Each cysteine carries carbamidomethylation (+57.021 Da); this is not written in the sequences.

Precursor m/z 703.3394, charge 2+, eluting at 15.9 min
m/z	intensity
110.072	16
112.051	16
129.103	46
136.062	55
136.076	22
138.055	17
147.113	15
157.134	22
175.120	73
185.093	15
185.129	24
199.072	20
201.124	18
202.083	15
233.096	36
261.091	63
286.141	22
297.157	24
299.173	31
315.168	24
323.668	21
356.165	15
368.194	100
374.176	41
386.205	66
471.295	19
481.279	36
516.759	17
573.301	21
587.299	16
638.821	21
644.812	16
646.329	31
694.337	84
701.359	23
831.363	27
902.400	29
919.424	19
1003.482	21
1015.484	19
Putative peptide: EMILASDEEGRR (confidence 75%)
Explained peaks: y1+ +R (175.12); y5+ (646.33); y8+ +ASD (919.42); y9++ +L (516.76); y10++ +I (573.30); y11++ +M (638.82); b2+ +EM (261.09); b3+ +I (374.18); y7-NH3+ (831.36); y8-NH3+ (902.40); y9-NH3+ (1015.48); b3-H2O+ (356.17); a2+ (233.10); prec-H2O++ (694.34); internal LA-CO (157.13); internal LA (185.13)

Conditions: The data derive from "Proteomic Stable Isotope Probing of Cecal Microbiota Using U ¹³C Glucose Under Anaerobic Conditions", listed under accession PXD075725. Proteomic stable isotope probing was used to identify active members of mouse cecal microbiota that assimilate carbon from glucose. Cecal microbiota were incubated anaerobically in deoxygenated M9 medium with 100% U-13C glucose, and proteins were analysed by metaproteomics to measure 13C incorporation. The sample: organism: mouse cecal microbiota; treatment: 100% U-13C glucose labelling; medium: deoxygenated M9 medium with 0.3 g/L sodium thioglycolate; setting: anaerobic incubation. Protein cleavage by trypsin. MS instrument: Orbitrap Fusion Lumos | fragmentation: HCD.